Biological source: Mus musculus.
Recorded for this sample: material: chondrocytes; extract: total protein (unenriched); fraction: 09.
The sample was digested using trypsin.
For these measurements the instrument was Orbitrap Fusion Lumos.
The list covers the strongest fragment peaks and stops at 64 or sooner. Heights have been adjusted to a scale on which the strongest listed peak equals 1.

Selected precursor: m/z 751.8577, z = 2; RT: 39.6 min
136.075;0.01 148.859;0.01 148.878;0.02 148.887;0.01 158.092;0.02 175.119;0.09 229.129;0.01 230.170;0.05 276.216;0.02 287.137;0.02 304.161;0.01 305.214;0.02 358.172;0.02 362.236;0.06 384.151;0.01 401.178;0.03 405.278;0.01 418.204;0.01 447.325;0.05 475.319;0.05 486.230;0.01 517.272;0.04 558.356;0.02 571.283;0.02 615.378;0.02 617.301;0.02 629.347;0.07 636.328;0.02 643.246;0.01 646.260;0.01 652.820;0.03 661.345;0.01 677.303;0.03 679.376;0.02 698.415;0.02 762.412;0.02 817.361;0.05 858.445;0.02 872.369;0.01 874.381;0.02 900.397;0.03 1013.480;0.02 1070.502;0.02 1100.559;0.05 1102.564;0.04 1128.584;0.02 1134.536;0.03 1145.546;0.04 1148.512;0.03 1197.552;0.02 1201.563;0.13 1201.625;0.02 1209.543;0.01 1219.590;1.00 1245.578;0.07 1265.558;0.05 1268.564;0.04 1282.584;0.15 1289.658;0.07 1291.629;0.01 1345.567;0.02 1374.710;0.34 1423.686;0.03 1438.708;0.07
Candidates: {"[TMTpro]-GLM[Oxidation]GM[Oxidation]C[Carbamidomethyl]VNER": "highly likely"}
Theoretical neutral mass: 1501.7012 Da
Precursor mass error: -0.2 ppm
Backbone bonds with an ion: 8 of 9
Neutral mass: 1501.701 Da
Residues whose order the peaks leave open: M3-G4
Peak identities: 158.092 is y1-NH3, 175.119 is y1, 287.137 is y2-NH3, 304.161 is y2, 305.214 is tag ion, 362.236 is b1, 401.178 is y3-NH3, 418.204 is y3, 447.325 is a2, 475.319 is b2, 517.272 is y4, 558.356 is b3-CH4SO, 615.378 is b4-CH4SO, 677.303 is y5, 679.376 is b4, 762.412 is b5-CH4SO, 817.361 is y7-CH4SO